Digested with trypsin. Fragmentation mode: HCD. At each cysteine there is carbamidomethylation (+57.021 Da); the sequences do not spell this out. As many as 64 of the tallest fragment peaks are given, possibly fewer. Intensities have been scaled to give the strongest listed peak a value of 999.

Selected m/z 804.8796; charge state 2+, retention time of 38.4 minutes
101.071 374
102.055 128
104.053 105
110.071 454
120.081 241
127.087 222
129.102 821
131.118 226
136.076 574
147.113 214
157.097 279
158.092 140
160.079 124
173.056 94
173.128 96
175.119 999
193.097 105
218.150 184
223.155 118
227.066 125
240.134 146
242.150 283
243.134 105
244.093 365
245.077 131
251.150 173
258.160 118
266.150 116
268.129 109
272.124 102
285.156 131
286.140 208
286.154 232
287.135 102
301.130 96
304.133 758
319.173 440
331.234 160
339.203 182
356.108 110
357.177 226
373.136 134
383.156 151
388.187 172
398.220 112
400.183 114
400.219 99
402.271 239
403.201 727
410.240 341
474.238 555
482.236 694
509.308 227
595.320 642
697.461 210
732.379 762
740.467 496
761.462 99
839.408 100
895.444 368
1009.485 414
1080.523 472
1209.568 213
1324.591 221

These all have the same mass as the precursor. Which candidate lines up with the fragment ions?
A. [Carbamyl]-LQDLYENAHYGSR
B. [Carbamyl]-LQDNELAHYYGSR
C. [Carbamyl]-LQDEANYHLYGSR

Candidate C, [Carbamyl]-LQDEANYHLYGSR.

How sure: secure
Peaks accounted for: immonium Q at 101.071; immonium E at 102.055; immonium H at 110.071; a1+ at 129.102; immonium Y at 136.076; b1+ at 157.097; y1-NH3+ at 158.092; y1+ at 175.119; internal HL-CO at 223.155; internal DE-H2O at 227.066; internal QD at 244.093; internal DE at 245.077; internal HL at 251.150; b2-NH3+ at 268.129; b2+ at 285.156; internal YH at 301.130; y3+ at 319.173; internal QDE at 373.136; b3-NH3+ at 383.156; b3+ at 400.183; y4+ at 482.236; y5+ at 595.320; y6+ at 732.379; y7+ at 895.444; y8+ at 1009.485; y9+ at 1080.523; y10+ at 1209.568; y11+ at 1324.591